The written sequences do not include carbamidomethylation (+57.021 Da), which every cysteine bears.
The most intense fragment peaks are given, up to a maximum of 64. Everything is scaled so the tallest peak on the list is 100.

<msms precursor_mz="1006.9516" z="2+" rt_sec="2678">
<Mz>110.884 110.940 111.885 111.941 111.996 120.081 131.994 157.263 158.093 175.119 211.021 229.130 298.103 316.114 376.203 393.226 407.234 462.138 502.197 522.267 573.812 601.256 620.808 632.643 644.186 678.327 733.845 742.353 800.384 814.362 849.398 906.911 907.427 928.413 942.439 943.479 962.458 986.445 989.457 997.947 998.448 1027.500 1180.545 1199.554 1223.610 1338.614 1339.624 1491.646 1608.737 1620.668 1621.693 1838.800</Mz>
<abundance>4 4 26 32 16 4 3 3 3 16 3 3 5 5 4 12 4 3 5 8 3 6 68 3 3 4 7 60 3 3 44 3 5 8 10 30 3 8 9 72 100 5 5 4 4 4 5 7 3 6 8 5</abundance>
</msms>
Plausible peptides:
  EADVDQDGRVNYEEFAR (very strong)
Modified residues: none
Elemental formula: C84H125N25O33
Calculated mass: 2011.8872 Da
Intensity explained: 70%
Backbone bonds with an ion: 12 of 16
Source protein: Calmodulin-like protein 5 (CALML5, Q9NZT1)
Observed mass: 2011.889 Da
Order not shown by the fragments: V4-D5, G8-R9, Y12-E13, F15-A16
Fragment matches: 120.081 (immonium F), 158.093 (y1-NH3), 175.119 (y1), 229.130 (y2-NH3), 298.103 (b3-H2O), 316.114 (b3), 376.203 (y3-NH3), 393.226 (y3), 522.267 (y4), 620.808 (y10 2+), 678.327 (y11 2+), 733.845 (y12-NH3 2+), 742.353 (y12 2+), 814.362 (y6), 849.398 (y14 2+), 906.911 (y15 2+), 928.413 (y7), 942.439 (y16 2+), 997.947 (prec-H2O 2+), 998.448 (prec-NH3 2+), 1027.500 (y8), 1338.614 (y11-NH3), 1339.624 (y11-NH3 iso1), 1491.646 (b13), 1620.668 (b14), 1838.800 (b16)

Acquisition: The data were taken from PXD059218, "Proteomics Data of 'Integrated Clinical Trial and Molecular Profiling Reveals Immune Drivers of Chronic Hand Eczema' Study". Taxonomy: Homo sapiens. Conditions of this sample: material: skin. The protein sample was treated with trypsin for digestion. Data were collected with HCD fragmentation on Orbitrap Exploris 480.